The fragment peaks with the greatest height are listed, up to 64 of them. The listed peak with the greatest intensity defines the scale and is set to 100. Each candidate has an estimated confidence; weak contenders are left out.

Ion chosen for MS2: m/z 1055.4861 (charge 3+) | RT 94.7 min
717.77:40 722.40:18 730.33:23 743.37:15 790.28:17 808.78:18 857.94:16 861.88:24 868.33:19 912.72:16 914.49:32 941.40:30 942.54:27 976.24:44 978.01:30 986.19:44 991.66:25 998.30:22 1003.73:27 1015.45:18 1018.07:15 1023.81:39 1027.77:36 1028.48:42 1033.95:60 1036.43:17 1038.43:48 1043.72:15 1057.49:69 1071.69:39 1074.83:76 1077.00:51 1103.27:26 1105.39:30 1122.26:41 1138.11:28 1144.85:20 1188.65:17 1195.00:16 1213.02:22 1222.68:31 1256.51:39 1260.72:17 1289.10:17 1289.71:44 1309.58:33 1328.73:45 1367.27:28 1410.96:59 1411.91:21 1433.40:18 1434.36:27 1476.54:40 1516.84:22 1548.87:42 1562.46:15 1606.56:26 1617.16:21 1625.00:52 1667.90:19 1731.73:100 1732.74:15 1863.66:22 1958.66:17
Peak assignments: 722.40 y6; 808.78 b14 2+; 912.72 y16 2+; 941.40 y25 3+; 1015.45 b9; 1018.07 y27 3+ or y18-H2O 2+; 1057.49 b19 2+; 1122.26 b20 2+; 1213.02 b22-H2O 2+; 1309.58 b23 2+; 1410.96 y25 2+; 1476.54 y26 2+; 1548.87 y14; 1731.73 b15; 1732.74 b15 13C
Putative peptide: LVMNLGYSHPVEM(ox)EDPEGVETVC(pam)DGQTK
ID confidence: 0.55
Could also be: LVM(ox)NLGYSHPVEMEDPEGVETVC(pam)DGQTK - 0.35
From protein: Large ribosomal subunit protein uL6 (rplF, A0A4P9C8I4); Location: 103-130; Organism: Eubacterium maltosivorans

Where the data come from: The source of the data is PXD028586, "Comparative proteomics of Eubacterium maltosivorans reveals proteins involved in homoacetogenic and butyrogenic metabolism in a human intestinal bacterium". The biological material was derived from Eubacterium maltosivorans. Eubacterium maltosivorans, a human intestinal acetogen, was grown on lactate plus acetate, on H2/CO2, or on glucose to find proteins involved in lactate use and in the Wood-Ljungdahl pathway. Cell proteomes from each growth condition (three biological replicates each) were compared. Experimental condition: material: cells; time: late exponential phase. The peptides result from digestion with trypsin. The mass spectrometer used was LTQ Orbitrap, with CID as the fragmentation method. Fragments were measured at unit resolution, so match them within 0.5 m/z.